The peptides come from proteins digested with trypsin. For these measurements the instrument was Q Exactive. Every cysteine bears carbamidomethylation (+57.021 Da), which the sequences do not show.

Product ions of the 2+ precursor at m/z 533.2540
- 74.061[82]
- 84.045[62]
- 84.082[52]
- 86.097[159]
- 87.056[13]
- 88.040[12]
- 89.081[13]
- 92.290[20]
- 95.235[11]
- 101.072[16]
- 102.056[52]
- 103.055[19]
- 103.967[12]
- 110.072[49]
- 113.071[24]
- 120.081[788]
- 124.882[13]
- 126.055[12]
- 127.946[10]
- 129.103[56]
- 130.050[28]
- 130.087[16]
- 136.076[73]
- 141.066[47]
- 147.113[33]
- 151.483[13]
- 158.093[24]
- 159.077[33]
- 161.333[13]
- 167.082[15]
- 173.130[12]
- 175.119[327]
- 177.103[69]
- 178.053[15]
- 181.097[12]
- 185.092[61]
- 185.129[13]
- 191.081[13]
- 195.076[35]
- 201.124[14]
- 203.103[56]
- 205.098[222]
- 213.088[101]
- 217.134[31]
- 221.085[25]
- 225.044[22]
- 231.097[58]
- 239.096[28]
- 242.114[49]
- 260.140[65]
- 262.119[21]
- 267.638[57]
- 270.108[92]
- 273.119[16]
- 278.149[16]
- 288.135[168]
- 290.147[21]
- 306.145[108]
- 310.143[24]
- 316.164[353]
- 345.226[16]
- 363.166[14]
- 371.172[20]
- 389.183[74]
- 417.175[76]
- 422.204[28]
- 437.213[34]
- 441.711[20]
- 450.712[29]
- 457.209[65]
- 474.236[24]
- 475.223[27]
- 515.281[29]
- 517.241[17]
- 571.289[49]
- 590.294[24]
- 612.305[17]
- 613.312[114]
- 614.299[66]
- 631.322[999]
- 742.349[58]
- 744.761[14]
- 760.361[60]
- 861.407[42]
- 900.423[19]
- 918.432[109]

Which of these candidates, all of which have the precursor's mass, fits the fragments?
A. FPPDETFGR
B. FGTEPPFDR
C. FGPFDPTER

The answer is B, FGTEPPFDR. Matched b and y ions stand at 3 for A, 11 for B and 4 for C.

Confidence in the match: very strong
Ion assignments: 175.12 y1 +R, 290.15 y2 +D, 437.21 y3 +F, 267.64 y4++ +P, 631.32 y5 +P, 316.16 y5++, 760.36 y6 +E, 861.41 y7 +T, 918.43 y8 +G, 205.10 b2 +FG, 306.15 b3 +T, 158.09 y1-NH3, 273.12 y2-NH3, 517.24 y4-NH3, 613.31 y5-H2O, 614.30 y5-NH3, 742.35 y6-H2O, 422.20 y7-H2O++, 900.42 y8-H2O, 450.71 y8-H2O++, 288.14 b3-H2O, 417.18 b4-H2O, 177.10 a2, 278.15 a3, 141.07 internal GT-H2O, 159.08 internal GT, 203.10 internal TE-CO, 213.09 internal TE-H2O, 231.10 internal TE, 457.21 internal PPFD, 74.06 T immonium, 84.05 E-H2O immonium, 88.04 D immonium, 102.06 E immonium, 120.08 F immonium